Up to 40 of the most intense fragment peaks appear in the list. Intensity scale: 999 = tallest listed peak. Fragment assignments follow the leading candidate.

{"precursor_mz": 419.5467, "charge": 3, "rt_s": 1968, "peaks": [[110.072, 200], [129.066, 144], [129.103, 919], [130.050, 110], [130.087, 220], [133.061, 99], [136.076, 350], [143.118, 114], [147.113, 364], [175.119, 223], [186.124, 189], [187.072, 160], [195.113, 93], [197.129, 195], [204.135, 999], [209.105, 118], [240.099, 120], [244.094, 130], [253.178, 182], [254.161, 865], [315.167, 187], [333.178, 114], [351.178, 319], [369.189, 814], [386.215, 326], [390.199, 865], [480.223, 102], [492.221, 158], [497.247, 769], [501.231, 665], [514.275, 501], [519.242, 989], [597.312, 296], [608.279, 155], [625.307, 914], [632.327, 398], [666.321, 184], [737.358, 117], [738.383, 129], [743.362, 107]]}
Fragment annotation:
y2	204.14
y5	519.24
y1-H2O	129.10
b5	625.31
y4	390.20
b2	254.16
b3	369.19
b4	497.25
y5-H2O	501.23
y6	632.33
y1	147.11
b3-H2O	351.18
a5	597.31
y1-NH3	130.09
y2-H2O	186.12
y3-H2O	315.17
Q[+0.9840]G internal	187.07
b5-NH3	608.28
DQ internal	244.09
y3	333.18
y7-NH3	743.36
b4-NH3	480.22
Ranking:
1. RPDQQLQ[+0.9840]GEGK: 99%
PTMs: deamidation on Q7 | Error: +2.1 ppm | Intensity explained: 76% | From protein: SERPINE1 mRNA-binding protein 1 (SERBP1, Q8NC51) | Protein positions: 112-122 | Organism: Homo sapiens | Observed mass: 1255.618 Da

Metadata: Sample organism: Homo sapiens. Digestion of the proteins employed trypsin. Fragmentation mode: HCD.